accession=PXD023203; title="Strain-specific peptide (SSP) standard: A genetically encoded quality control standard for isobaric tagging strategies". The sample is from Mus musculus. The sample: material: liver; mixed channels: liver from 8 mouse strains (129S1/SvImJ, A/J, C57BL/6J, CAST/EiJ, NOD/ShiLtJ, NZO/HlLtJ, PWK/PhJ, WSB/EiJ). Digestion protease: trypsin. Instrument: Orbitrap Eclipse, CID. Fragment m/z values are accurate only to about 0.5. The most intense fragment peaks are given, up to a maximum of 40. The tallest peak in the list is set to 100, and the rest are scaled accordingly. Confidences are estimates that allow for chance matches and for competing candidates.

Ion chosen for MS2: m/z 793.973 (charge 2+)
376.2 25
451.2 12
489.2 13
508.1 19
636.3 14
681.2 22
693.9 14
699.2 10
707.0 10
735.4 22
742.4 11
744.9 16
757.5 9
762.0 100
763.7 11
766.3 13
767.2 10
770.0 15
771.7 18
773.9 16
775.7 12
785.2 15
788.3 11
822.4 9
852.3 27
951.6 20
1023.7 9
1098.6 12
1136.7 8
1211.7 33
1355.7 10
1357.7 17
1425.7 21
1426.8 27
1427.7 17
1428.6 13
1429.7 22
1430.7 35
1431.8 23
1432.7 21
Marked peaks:
451.2	y1 +K(tmtpro)
508.1	y2 +G
852.3	y5 +SEQ
1098.6	y7 +FV
1211.7	y8 +L
376.2	b1 +(tmtpro)-A
489.2	b2 +L
735.4	b4 +FV
822.4	b5 +S
1136.7	b8 +EQG
636.3	y3 or b3
951.6	y6 or b6
785.2	parent-18^2
First choice: (tmtpro)-ALFVSEQGK(tmtpro) - 99%
Modifications: a TMTpro tag on the N-terminus and a TMTpro tag on K9; Elemental formula: C60[13C]14H121N13[15N]4O20; Monoisotopic mass: 1585.9325 Da; Bond coverage: 6 of 8; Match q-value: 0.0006